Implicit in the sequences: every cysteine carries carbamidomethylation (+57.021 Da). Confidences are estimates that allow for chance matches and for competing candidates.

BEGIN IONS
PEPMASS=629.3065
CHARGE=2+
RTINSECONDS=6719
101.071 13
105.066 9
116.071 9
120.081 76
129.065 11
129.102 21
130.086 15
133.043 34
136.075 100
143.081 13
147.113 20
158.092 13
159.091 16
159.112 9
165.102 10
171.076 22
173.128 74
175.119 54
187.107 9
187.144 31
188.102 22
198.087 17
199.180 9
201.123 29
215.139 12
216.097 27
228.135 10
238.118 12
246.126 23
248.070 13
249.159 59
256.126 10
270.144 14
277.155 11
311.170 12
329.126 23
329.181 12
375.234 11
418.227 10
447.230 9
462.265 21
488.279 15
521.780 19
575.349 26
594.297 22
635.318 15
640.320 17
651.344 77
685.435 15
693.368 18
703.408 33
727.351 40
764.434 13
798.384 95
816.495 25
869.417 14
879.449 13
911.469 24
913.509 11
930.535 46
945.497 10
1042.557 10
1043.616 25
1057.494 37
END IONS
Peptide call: SISTAYMELSR (99%)
Theoretical neutral mass: 1256.6071 Da; From protein: Immunoglobulin heavy variable 1-2 (IGHV1-2, P23083); Taxon: Homo sapiens; Peptide ends: one end was not made by the enzyme; Order not fixed by the main ion series: S1-I2, S3-T4, M7-E8, L9-S10
Peak assignments:
m/z 136.075: imm Y
m/z 158.092: y1-NH3+
m/z 173.128: a2+
m/z 175.119: y1+
m/z 201.123: b2+
m/z 270.144: b3-H2O+
m/z 375.234: y3+
m/z 635.318: y5+
m/z 798.384: y6+
m/z 869.417: y7+
m/z 1057.494: y9+

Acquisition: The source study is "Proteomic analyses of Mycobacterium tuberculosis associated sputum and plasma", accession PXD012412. Species in the dataset: Mycobacterium tuberculosis and Homo sapiens. Conditions of this sample: extract: FASP tryptic digest. Protease for the digest: trypsin. Setup: Q Exactive, HCD.